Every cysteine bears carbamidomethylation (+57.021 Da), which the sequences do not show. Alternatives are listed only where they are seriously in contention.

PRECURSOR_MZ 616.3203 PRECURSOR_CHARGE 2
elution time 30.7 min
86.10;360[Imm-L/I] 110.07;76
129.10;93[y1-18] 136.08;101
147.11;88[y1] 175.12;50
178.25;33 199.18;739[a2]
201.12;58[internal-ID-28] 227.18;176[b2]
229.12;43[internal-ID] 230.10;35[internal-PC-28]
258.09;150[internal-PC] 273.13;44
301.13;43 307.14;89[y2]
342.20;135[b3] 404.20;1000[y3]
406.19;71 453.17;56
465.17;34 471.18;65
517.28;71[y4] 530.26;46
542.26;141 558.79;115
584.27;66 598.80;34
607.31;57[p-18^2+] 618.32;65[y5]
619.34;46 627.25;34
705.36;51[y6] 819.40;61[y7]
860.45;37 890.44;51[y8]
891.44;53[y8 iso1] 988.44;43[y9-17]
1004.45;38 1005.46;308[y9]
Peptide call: LIDANSTIPCK
Match confidence: near certain
Runners-up: nothing close
Mods: only the fixed ones | Elemental formula: C52H90N14O18S | Theoretical neutral mass: 1230.6278 Da | Share of listed intensity explained: 77% | Bonds covered: 9 of 10 | Protein: Chaperone protein DnaK (dnaK, A0A2G8I9B2) | Position in protein: 406-416 | Taxon: Prevotella intermedia | Order not shown by the fragments: none

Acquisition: The analysed material came from Prevotella intermedia ATCC 25611 = DSM 20706. Sample details: strain: ATCC 25611. Digest: trypsin. Measurements were performed with Orbitrap Fusion Lumos as the instrument.